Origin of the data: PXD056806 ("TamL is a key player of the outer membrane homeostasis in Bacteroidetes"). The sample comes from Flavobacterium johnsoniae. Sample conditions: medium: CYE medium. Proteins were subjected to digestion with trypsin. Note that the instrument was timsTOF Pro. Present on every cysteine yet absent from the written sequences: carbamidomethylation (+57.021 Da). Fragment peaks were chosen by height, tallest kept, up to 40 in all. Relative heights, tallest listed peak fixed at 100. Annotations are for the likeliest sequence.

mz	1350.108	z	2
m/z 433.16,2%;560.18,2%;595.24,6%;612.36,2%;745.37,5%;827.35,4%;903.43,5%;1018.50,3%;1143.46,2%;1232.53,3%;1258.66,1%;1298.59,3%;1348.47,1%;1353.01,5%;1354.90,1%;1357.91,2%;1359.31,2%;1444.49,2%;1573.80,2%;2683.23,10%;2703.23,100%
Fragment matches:
745.37	y5
903.43	y7
1258.66	y10
1573.80	y12
Possible identities: {"TSNEMVYGEDWEIKNGTPYFYR": "60%"}
Measured neutral mass: 2698.201 Da